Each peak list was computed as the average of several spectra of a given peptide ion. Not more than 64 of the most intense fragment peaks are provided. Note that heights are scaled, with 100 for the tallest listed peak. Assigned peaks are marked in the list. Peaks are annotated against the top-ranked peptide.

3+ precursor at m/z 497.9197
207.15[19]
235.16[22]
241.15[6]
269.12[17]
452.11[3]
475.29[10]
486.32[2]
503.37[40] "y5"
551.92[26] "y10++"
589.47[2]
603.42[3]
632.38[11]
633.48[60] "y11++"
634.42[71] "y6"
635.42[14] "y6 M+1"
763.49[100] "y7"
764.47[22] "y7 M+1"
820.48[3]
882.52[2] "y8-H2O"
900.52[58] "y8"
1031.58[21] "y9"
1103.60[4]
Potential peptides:
* ILYAMHEMGLASR (prob. 0.99)
Modified residues: none; Stretches of unproven order: G9-R13

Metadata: The sample under study is from Zea mays. For these spectra the fragmentation method was HCD. Fragment masses are of low resolution, good to about 0.5 m/z.